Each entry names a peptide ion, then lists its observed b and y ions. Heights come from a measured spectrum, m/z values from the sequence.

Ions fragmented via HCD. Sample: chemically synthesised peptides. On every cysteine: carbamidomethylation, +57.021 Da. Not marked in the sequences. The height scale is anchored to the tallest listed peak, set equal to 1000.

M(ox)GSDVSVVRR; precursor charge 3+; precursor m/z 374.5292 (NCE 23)
```
(175.119, 173) <y1>
(205.064, 62) <b2>
(215.648, 34) <y3++>
(265.182, 95) <y4++>
(308.698, 658) <y5++>
(358.232, 547) <y6++>
(415.746, 285) <y7++>
(430.288, 23) <y3>
(459.262, 389) <y8++>
(487.773, 1000) <y9++>
```

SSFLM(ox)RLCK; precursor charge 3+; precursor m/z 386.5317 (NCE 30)
```
(147.113, 308) <y1>
(175.071, 506) <b2>
(288.668, 32) <y4++>
(307.143, 294) <y2>
(362.186, 263) <y5++>
(418.728, 1000) <y6++>
(420.228, 81) <y3>
(492.262, 812) <y7++>
(535.778, 378) <y8++>
(576.329, 202) <y4>
(723.364, 563) <y5>
(836.448, 354) <y6>
```

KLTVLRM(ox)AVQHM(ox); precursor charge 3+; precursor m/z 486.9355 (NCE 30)
```
(166.053, 427) <y1>
(242.186, 88) <b2>
(303.112, 227) <y2>
(343.234, 13) <b3>
(356.247, 19) <b6++>
(431.171, 46) <y3>
(442.302, 13) <b4>
(452.710, 18) <y7++>
(509.252, 63) <y8++>
(514.818, 23) <b9++>
(530.239, 28) <y4>
(558.786, 113) <y9++>
(578.847, 136) <b10++>
(601.276, 32) <y5>
(609.310, 1000) <y10++>
(647.377, 82) <b11++>
(665.852, 735) <y11++>
(748.312, 24) <y6>
(1156.687, 35) <b10>
```

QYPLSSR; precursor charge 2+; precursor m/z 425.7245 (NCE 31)
```
(175.119, 55) <y1>
(262.151, 25) <y2>
(280.164, 349) <y5++>
(292.129, 27) <b2>
(349.183, 200) <y3>
(361.695, 4) <y6++>
(389.182, 3) <b3>
(462.267, 176) <y4>
(559.320, 1000) <y5>
(722.383, 23) <y6>
```

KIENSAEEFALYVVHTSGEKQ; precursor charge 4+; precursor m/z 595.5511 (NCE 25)
```
(147.076, 500) <y1>
(322.174, 77) <b6++>
(383.196, 235) <y10+++>
(386.695, 93) <b7++>
(420.891, 99) <y11+++>
(443.225, 116) <y8++>
(444.570, 31) <y12+++>
(451.217, 135) <b8++>
(492.759, 264) <y9++>
(493.593, 195) <y13+++>
(524.751, 143) <b9++>
(560.269, 138) <b10++>
(572.304, 192) <b5>
(574.291, 934) <y10++>
(630.833, 1000) <y11++>
(643.341, 246) <b6>
(666.351, 821) <y12++>
(739.886, 382) <y13++>
(772.384, 239) <b7>
(786.374, 58) <y7>
(804.407, 207) <y14++>
(868.928, 128) <y15++>
(885.442, 60) <y8>
(901.426, 442) <b8>
(1048.495, 94) <b9>
(1119.532, 139) <b10>
```

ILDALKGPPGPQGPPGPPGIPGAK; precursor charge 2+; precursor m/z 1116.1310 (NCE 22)
```
(372.224, 1000) <y4>
(413.239, 255) <b4>
(526.324, 358) <b5>
(654.419, 293) <b6>
(711.440, 375) <b7>
(736.435, 105) <y8>
(853.473, 204) <y19++>
(930.523, 84) <b20++>
(945.533, 269) <y21++>
(962.567, 116) <b10>
(987.562, 229) <y11>
(1043.078, 115) <b23++>
(1187.678, 100) <b12>
(1244.700, 134) <b13>
(1423.769, 178) <y16>
(1520.822, 295) <y17>
(1577.844, 428) <y18>
(1860.038, 226) <b20>
```